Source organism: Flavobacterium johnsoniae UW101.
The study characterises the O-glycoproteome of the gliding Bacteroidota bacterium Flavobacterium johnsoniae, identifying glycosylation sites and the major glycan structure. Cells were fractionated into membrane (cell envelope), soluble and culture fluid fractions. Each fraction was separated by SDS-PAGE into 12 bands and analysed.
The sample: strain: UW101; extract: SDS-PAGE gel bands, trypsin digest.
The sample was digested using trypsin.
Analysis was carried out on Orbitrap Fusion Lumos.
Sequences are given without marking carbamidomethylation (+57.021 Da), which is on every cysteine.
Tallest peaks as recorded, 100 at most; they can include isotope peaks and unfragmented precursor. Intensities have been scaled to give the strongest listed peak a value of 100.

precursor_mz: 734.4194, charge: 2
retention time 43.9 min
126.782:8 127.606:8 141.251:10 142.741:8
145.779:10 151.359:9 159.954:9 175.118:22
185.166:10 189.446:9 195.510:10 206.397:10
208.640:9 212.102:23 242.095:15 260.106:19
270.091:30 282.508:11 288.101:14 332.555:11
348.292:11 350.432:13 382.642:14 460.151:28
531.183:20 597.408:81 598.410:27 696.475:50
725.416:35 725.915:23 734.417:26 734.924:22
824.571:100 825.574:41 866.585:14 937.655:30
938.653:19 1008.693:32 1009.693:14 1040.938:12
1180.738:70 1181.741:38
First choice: [+26.0157]-NM[+15.9949]GDAIKVPIIVR
Probability: 0.90
Not ruled out: none
Modified residues: an acetaldehyde adduct on the N-terminus and oxidation on M2; Precursor error: -2.5 ppm; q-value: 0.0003; Species: Flavobacterium johnsoniae; Precursor neutral mass: 1466.824 Da; Residues the ladder does not order: N1-M2, G3-D4, P9-V12
Peak labels:
175.118 → y1
597.408 → y5
696.475 → y6
824.571 → y7
937.655 → y8
1008.693 → y9
1180.738 → y11
288.101 → b2
460.151 → b4
531.183 → b5
270.091 → b2-H2O
260.106 → a2
725.416 → precursor-H2O 2+
734.417 → precursor 2+
598.410 → y5 iso1
725.915 → precursor-H2O 2+ iso1
734.924 → precursor 2+ iso1
825.574 → y7 iso1
938.653 → y8 iso1
1009.693 → y9 iso1
1181.741 → y11 iso1